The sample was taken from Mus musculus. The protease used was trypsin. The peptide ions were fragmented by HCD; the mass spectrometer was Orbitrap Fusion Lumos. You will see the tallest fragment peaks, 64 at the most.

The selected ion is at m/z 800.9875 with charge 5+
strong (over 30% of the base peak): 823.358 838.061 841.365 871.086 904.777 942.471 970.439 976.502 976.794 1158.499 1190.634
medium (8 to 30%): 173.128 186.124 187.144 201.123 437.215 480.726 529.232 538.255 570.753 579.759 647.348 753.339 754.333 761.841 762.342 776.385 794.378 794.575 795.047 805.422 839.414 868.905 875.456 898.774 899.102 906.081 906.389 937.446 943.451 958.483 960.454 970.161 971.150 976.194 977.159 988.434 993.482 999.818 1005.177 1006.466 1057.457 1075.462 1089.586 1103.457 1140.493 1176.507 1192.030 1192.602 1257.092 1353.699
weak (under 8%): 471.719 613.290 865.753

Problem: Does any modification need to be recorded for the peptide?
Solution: Yes, the following: carbamidomethylation on C17.

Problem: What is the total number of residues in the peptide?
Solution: The peptide has 36 residues.

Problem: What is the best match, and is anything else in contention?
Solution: ADIHTTDSFSTLTVENC[Carbamidomethyl]NRNDAGKYTLTVENNSGKK
ID confidence: 99%

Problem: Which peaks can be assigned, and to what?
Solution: [(173.128, "int. TV-28"), (186.124, "int. GK"), (201.123, "int. TV"), (437.215, "b4"), (529.232, "b10-18^2"), (538.255, "b5"), (579.759, "b11-18^2"), (647.348, "y6"), (754.333, "b7"), (776.385, "y7"), (795.047, "y21^3"), (805.422, "y15^2"), (823.358, "b8-18"), (838.061, "y22^3"), (841.365, "b8"), (871.086, "y23^3"), (875.456, "y8"), (904.777, "y24^3"), (942.471, "y25^3"), (958.483, "y9-18"), (976.502, "y9"), (988.434, "b9"), (1057.457, "b10-18"), (1075.462, "b10"), (1089.586, "y10"), (1158.499, "b11-18"), (1176.507, "b11"), (1190.634, "y11"), (1353.699, "y12")]

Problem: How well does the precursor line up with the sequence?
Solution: Theory gives m/z 800.9846; the error is then +3.6 ppm.

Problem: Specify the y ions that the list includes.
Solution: y6, y7, y8, y9, y10, y11, y12, y15, y21, y22, y23, y24 and y25.

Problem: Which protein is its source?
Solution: Titin (Ttn, A2ASS6), residues 30191 to 30226.

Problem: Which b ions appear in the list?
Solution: b4, b5, b7, b8, b9, b10 and b11.